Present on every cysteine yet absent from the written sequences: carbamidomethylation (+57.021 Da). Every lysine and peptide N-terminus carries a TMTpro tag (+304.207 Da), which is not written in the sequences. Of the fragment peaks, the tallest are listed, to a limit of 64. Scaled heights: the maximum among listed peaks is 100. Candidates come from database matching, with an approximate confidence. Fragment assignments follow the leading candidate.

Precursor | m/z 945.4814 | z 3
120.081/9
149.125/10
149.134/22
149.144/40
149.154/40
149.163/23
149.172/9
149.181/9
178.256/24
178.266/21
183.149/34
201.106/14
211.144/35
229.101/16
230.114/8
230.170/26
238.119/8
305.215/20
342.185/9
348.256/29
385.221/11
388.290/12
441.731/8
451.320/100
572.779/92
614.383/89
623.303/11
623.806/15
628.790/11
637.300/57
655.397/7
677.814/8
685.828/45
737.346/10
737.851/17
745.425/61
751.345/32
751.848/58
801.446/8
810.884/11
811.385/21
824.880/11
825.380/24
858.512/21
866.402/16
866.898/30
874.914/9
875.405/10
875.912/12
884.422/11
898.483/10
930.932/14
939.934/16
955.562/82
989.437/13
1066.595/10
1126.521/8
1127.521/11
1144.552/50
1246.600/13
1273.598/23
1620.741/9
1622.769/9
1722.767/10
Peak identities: {"451.320": "y1", "614.383": "y2", "745.425": "y3", "858.512": "y4", "955.562": "y5", "655.397": "b3", "385.221": "b4²⁺", "898.483": "b5", "1144.552": "b7", "572.779": "b7²⁺", "1273.598": "b8", "637.300": "b8²⁺", "685.828": "b9²⁺", "751.345": "b10²⁺", "824.880": "b11²⁺", "875.405": "b12²⁺", "1066.595": "y6-NH3", "1127.521": "b7-NH3", "628.790": "b8-NH3²⁺", "866.402": "b12-H2O²⁺", "866.898": "b12-NH3²⁺", "183.149": "int. PL-CO", "201.106": "int. PM-CO", "211.144": "int. PL", "229.101": "int. PM", "230.114": "int. TQ", "342.185": "int. PLM", "120.081": "immonium F", "305.215": "cleaved tag", "751.848": "b10²⁺ iso1", "825.380": "b11²⁺ iso1", "875.912": "b12²⁺ iso1"}
Call: RGHNEMDEPMFTQPLMYK isolated at M+2
Match confidence: confident, 98%
Modified residues: only the fixed ones
Molecular formula: C112[13C]14H196N28[15N]4O35S3
Calculated mass: 2831.4054 Da
Cleavages seen: 14 of 17
From protein: 2-oxoglutarate dehydrogenase-like, mitochondrial (Ogdhl, E9Q7L0)
Position in protein: 517-534
Precursor neutral mass: 2833.422 Da (M+2 peak)
Stretches of unproven order: R1-H3, M6-D7

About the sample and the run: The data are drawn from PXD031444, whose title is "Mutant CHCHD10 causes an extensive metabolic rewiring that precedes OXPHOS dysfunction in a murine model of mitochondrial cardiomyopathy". The sample analysed here came from Mus musculus. Sample details: material: heart. The proteins had been digested by trypsin. MS2 spectra: HCD, acquired on Orbitrap Fusion Lumos.